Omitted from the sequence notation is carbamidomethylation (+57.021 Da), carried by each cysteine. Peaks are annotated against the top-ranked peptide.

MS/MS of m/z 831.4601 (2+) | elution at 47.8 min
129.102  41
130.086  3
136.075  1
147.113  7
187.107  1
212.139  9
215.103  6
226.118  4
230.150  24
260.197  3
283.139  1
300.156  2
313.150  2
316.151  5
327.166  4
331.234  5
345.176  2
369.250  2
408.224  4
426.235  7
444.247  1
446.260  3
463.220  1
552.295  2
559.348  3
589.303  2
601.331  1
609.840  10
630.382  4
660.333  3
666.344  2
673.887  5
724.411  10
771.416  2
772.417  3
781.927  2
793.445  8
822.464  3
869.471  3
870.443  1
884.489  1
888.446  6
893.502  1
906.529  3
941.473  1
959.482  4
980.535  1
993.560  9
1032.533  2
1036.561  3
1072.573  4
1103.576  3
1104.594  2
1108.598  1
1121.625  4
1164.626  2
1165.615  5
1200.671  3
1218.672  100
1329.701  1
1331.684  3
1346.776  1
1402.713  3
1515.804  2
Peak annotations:
mz,ion
147.113,y1 +K
260.197,y2 +I
331.234,y3 +A
446.260,y4 +D
559.348,y5 +L
630.382,y6 +A
793.445,y7 +Y
906.529,y8 +I
993.560,y9 +S
1121.625,y10 +Q
1218.672,y11 +P
609.840,y11^2
1346.776,y12 +K
673.887,y12^2
724.411,y13^2 +T
781.927,y14^2 +D
215.103,b2 +VD
316.151,b3 +T
444.247,b4 +K
869.471,b8
1032.533,b9 +Y
1103.576,b10 +A
552.295,b10^2
1331.684,b12 +LD
666.344,b12^2
1402.713,b13 +A
1515.804,b14 +I
129.102,y1-H2O
130.086,y1-NH3
1104.594,y10-NH3
1200.671,y11-H2O
601.331,y11-NH3^2
426.235,b4-H2O
187.107,a2
212.139,int TK-H2O
226.118,int PQ
230.150,int TK
300.156,int ALD
313.150,int PQS
327.166,int DTK-H2O
345.176,int DTK
463.220,int YALD
660.333,int PQSIYA
136.075,imm. Y
Proposed peptides:
#1 VDTKPQSIYALDAIK [99%]
Modified residues: none | Chemical formula: C75H124N18O24 | Share of listed intensity explained: 86% | Backbone bonds with an ion: 14 of 14 | Protein: Uncharacterized protein (SMACR_08466, A0A8S8ZC43) | Organism: Sordaria macrospora | Neutral mass: 1660.906 Da | Termini: one end was not made by the enzyme

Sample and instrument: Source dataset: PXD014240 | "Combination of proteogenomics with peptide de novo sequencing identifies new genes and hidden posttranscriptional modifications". Organism of origin: Sordaria macrospora. Sample details: strain: R19027 (wild type); genotype: wild type; genome: PRJNA391581; material: mycelium; time: 7 days; medium: BMM liquid medium; method: trypsin digestion, pH 8. The protein sample was treated with trypsin for digestion.